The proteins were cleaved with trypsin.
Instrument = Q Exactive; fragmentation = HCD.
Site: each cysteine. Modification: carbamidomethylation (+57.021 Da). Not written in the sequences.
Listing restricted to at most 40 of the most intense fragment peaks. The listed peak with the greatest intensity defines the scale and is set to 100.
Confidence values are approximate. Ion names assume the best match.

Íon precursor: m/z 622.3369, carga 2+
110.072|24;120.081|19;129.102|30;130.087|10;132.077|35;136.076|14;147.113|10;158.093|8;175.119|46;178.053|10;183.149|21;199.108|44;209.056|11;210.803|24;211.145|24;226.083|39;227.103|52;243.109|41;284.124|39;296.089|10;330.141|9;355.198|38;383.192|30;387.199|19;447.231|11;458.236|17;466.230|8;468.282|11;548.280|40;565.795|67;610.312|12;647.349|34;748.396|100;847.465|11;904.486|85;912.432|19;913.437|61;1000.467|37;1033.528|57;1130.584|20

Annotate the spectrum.
y1 +R (175.119); y4 +ANS (447.231); y5 +T (548.280); y6 +V (647.349); y7 +T (748.396); y8 +V (847.465); y9 +G (904.486); y10 +E (1033.528); y11 +P (1130.584); y11++ (565.795); b2 +IP (211.145); y1-NH3 (158.093); a2 (183.149); internal PE-CO (199.108); internal PE (227.103); internal PEG (284.124); internal PEGV (383.192)

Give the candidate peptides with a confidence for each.
IPEGVTVTANSR - 99%

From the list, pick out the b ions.
b2.

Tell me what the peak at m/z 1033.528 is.
The ion observed at m/z 1033.528 is y10. It represents the last 10 residues (EGVTVTANSR), charge 1+.

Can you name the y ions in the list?
y1, y4, y5, y6, y7, y8, y9, y10 and y11.